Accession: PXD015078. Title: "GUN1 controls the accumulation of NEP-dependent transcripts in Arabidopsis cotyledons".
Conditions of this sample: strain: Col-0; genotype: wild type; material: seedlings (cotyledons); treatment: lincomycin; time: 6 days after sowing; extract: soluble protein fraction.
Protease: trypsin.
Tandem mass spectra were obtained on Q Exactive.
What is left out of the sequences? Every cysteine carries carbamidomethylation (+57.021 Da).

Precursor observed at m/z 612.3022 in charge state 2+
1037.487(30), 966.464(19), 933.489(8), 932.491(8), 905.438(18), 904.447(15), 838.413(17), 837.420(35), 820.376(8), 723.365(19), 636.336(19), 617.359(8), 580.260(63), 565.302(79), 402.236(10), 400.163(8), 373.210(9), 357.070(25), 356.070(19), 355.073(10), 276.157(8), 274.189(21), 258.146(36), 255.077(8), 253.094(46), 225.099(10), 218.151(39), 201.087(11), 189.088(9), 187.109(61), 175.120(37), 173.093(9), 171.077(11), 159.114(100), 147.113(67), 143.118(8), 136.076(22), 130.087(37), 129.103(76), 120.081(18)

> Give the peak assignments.
147.113 = y(1) +K | 565.302 = y(5) | 636.336 = y(6) +A | 723.365 = y(7) +S | 837.420 = y(8) +N | 966.464 = y(9) +E | 1037.487 = y(10) +A | 187.109 = b(2) +SV | 258.146 = b(3) +A | 129.103 = y(1)-H2O | 130.087 = y(1)-NH3 | 820.376 = y(8)-NH3 | 159.114 = a(2) | 173.093 = int(AE-CO) | 201.087 = int(AE) | 136.076 = immonium Y

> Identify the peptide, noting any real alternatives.
SVAENSAPSAYK, probability 0.99